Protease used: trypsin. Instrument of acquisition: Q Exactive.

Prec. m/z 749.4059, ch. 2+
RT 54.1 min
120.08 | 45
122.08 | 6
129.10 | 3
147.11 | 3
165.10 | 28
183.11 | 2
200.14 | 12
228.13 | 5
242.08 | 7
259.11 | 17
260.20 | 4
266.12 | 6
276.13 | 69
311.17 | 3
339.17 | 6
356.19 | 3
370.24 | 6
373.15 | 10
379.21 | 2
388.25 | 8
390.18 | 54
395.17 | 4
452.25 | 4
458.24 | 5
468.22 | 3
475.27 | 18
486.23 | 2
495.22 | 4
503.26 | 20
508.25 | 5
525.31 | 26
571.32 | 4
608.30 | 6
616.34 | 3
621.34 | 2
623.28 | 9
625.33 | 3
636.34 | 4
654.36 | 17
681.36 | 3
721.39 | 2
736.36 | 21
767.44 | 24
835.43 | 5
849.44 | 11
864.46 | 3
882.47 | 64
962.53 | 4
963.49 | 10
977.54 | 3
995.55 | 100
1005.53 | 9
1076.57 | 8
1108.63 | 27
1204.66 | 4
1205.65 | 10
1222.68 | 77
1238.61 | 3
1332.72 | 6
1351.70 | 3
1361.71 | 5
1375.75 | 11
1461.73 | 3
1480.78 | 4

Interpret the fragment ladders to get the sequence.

Precursor at m/z 749.4059 and 2+, hence neutral mass 1496.797 Da.

y ladder as read from the C-terminus, with water plus a proton (19.018) as the base:
y1 147.11: +128.09 = K
y2 260.20: +113.09 = L/I
y3 388.25: +128.05 = Q
y4 525.31: +137.06 = H
y5 654.36: +129.05 = E
y6 767.44: +113.08 = L/I
y7 882.47: +115.03 = D
y8 995.55: +113.08 = L/I
y9 1108.63: +113.08 = L/I
y10 1222.68: +114.05 = N
Last y -> MH+ (whole peptide): 275.12 = tentatively F + Q, or K + M(+15.99), order unknown

b ions read from the N-terminal end; the starting point is a proton (1.007):
b2 276.13: +275.12 = tentatively F + Q, or K + M(+15.99), order unknown
b3 390.18: +114.05 = N
b4 503.26: +113.08 = L/I
b5 616.34: +113.08 = L/I
b 1238.61: +622.27 = a stretch of undetermined residues
b 1351.70: +113.09 = L/I
Step from the final b ion to the whole peptide (MH+ - H2O): 128.09 = K

Partial sequence: [275.12 Da]NLLDLEHQLK. Each L may be isoleucine.

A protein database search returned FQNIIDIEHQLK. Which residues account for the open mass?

Gap 275.12 -> FQ (275.127)
Total: 1496.799 Da calculated, 1496.797 Da from the precursor.

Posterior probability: 0.99
Annotated peaks: 147.11 y1 | 260.20 y2 | 388.25 y3 | 525.31 y4 | 654.36 y5 | 767.44 y6 | 882.47 y7 | 995.55 y8 | 1108.63 y9 | 1222.68 y10 | 276.13 b2 | 390.18 b3 | 503.26 b4 | 616.34 b5 | 1238.61 b10 | 1351.70 b11 | 129.10 y1-H2O | 370.24 y3-H2O | 636.34 y5-H2O | 864.46 y7-H2O | 977.54 y8-H2O | 1204.66 y10-H2O | 1205.65 y10-NH3 | 1332.72 y11-H2O | 259.11 b2-NH3 | 373.15 b3-NH3 | 486.23 b4-NH3 | 475.27 a4 | 200.14 int NI-CO | 228.13 int NI | 266.12 int HQ | 356.19 int QNI | 379.21 int HQL | 395.17 int EHQ | 495.22 int DIEH | 508.25 int IEHQ | 120.08 imm(F)